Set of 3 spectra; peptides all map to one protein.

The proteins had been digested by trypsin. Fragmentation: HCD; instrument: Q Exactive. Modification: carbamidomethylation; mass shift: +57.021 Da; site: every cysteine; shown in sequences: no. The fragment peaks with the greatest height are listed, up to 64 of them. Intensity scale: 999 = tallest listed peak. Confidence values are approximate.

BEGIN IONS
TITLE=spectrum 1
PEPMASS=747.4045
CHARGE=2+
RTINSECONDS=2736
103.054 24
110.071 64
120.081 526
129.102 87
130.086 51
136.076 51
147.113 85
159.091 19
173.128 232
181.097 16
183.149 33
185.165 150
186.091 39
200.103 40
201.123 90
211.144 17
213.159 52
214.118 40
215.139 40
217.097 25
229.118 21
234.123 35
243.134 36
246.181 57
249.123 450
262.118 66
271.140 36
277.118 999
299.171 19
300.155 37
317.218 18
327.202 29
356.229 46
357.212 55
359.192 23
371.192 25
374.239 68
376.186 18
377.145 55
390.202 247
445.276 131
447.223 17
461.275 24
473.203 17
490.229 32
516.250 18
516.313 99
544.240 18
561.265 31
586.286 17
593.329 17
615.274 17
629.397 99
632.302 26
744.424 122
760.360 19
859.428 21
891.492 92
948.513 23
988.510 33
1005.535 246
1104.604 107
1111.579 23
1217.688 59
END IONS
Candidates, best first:
1. FELVNFDLAAQVK (very high)
Ions assigned: 120.081 [imm(F)], 129.102 [y1-H2O], 130.086 [y1-NH3], 147.113 [y1], 185.165 [internal LV-CO], 200.103 [internal AQ], 201.123 [internal DL-CO], 213.159 [internal LV], 214.118 [internal VN], 215.139 [internal EL-CO], 229.118 [internal DL], 234.123 [internal NF-CO], 243.134 [internal EL], 246.181 [y2], 249.123 [a2], 262.118 [internal NF], 271.140 [internal AAQ], 277.118 [b2], 299.171 [internal AQV], 300.155 [internal DLA], 327.202 [internal LVN], 356.229 [y3-H2O], 357.212 [y3-NH3], 371.192 [internal DLAA], 374.239 [y3], 376.186 [internal FDL], 377.145 [internal NFD], 390.202 [b3], 445.276 [y4], 447.223 [internal FDLA], 490.229 [internal NFDL], 516.313 [y5], 586.286 [b5-NH3], 629.397 [y6], 744.424 [y7], 891.492 [y8], 988.510 [y9-NH3], 1005.535 [y9], 1104.604 [y10], 1217.688 [y11]

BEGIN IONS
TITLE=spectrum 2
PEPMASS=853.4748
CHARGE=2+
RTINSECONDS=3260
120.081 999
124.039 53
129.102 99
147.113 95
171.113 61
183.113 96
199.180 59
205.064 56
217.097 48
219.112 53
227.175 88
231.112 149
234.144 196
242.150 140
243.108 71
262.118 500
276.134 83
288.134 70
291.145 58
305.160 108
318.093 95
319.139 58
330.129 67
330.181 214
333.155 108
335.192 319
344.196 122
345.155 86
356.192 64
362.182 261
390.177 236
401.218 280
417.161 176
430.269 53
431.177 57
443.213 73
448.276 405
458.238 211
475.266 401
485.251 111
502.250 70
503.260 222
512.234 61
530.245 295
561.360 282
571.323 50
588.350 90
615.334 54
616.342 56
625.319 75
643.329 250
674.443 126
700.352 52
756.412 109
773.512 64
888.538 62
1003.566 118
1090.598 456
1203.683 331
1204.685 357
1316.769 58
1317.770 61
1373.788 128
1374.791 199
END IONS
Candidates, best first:
1. GGFAGLLSDDVIILTSK (very high)
Ions assigned: 120.081 [imm(F)], 129.102 [y1-H2O], 147.113 [y1], 171.113 [internal GL], 199.180 [internal LL-CO], 219.112 [internal FA], 227.175 [internal LL], 234.144 [y2], 242.150 [internal AGL], 262.118 [b3], 276.134 [internal GFA], 305.160 [a4], 318.093 [internal SDD], 330.129 [internal DDV], 333.155 [b4], 335.192 [y3], 362.182 [a5], 390.177 [b5], 417.161 [internal SDDV], 430.269 [y4-H2O], 431.177 [internal LSDD], 443.213 [internal DDVI], 448.276 [y4], 475.266 [a6], 485.251 [b6-H2O], 503.260 [b6], 561.360 [y5], 588.350 [a7], 616.342 [b7], 674.443 [y6], 773.512 [y7], 888.538 [y8], 1003.566 [y9], 1090.598 [y10], 1203.683 [y11], 1204.685 [y11 iso1], 1316.769 [y12], 1317.770 [y12 iso1], 1373.788 [y13], 1374.791 [y13 iso1]

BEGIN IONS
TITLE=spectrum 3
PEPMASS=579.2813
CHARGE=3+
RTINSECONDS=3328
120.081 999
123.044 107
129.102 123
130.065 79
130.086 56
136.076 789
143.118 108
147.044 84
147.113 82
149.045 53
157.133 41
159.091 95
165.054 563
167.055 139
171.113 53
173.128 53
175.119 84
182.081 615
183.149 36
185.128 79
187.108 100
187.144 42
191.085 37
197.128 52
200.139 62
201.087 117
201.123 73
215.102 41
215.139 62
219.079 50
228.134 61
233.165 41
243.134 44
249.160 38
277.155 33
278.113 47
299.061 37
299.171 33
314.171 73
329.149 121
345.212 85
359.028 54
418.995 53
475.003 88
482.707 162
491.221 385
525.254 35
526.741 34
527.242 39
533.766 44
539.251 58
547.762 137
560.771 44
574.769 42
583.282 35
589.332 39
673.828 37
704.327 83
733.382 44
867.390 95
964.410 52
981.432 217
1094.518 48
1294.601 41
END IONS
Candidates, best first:
1. M(ox)ADKELYNLAELFY (very high)
Ions assigned: 120.081 [imm(F)], 136.076 [imm(Y)], 157.133 [internal LA-CO], 182.081 [y1], 185.128 [internal LA], 191.085 [a2], 200.139 [internal NL-CO], 201.087 [internal AE], 215.139 [internal EL-CO], 219.079 [b2], 228.134 [internal NL], 243.134 [internal EL], 249.160 [internal LY-CO], 277.155 [internal LY], 278.113 [internal YN], 299.171 [internal NLA], 314.171 [internal LAE], 329.149 [y2], 482.707 [b8-NH3 2+], 491.221 [b8 2+], 527.242 [b5-CH4SO], 539.251 [b9-NH3 2+], 547.762 [b9 2+], 574.769 [b10-NH3 2+], 583.282 [b10 2+], 704.327 [b6], 867.390 [b7], 964.410 [b8-NH3], 981.432 [b8], 1094.518 [b9], 1294.601 [b11]

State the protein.
6-phosphofructokinase (COPRO5265_0668, B5Y8B9, Coprothermobacter proteolyticus).

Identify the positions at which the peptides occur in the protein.
GGFAGLLSDDVIILTSK (39-55), FELVNFDLAAQVK (299-311), MADKELYNLAELFY (312-325).

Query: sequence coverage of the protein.
44 of 325 residues, which is 14%.